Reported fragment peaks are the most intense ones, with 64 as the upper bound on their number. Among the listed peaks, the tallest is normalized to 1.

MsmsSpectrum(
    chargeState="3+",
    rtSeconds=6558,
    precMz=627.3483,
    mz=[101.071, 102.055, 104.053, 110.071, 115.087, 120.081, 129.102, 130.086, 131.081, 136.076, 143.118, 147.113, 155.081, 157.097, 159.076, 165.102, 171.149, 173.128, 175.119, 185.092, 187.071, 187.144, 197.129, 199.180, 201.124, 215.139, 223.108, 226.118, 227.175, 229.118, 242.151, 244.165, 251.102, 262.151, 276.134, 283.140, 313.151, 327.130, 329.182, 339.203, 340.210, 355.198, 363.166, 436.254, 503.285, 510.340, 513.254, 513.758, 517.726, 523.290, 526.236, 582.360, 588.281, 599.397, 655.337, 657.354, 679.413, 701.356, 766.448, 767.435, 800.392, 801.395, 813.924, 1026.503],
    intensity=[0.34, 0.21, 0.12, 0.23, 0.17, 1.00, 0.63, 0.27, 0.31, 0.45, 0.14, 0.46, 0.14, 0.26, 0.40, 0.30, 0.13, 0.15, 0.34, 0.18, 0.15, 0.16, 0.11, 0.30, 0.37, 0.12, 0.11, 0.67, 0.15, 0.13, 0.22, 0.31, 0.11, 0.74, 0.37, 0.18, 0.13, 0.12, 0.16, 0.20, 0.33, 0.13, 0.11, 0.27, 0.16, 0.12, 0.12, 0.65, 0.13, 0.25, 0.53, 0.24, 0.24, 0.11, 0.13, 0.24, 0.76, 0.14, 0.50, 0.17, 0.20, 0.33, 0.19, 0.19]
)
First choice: FQSPQIQATISPPLQPK
Match probability: 0.99
Lower-ranked matches: none
Calculated monoisotopic mass: 1879.0203 Da
Precursor mass error: +1.4 ppm
Matched intensity: 37%
Backbone bonds with an ion: 9 of 16
Protein match: ATP-dependent RNA helicase DHX29 (DHX29, Q7Z478)
Protein positions: 190-206
Protein's organism: Homo sapiens
Order not shown by the fragments: F1-Q2, P4-Q5, Q7-I10, P13-Q15
What each peak is: [(147.113, "y1"), (244.165, "y2"), (582.360, "y5"), (679.413, "y6"), (340.210, "y6 2+"), (766.448, "y7"), (276.134, "b2"), (363.166, "b3"), (588.281, "b5"), (701.356, "b6"), (129.102, "y1-H2O"), (130.086, "y1-NH3"), (355.198, "y3-NH3"), (313.151, "QSP internal"), (339.203, "PQI internal"), (436.254, "PPLQ internal"), (101.071, "imm(Q)"), (120.081, "imm(F)")]

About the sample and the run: Material from Homo sapiens was analysed. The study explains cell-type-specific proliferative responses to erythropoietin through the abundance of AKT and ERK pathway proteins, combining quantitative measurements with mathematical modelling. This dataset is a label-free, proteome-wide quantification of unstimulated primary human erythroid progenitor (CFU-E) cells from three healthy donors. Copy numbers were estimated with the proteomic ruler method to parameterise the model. Sample details: strain: primary erythroid progenitor (CFU-E) cells; material: whole cell lysate; clinical group: healthy donor; treatment: unstimulated, growth factor deprived; method: label-free LC-MS/MS, Q Exactive. Enzymatic digestion was performed using trypsin. The experiment used HCD for fragmentation.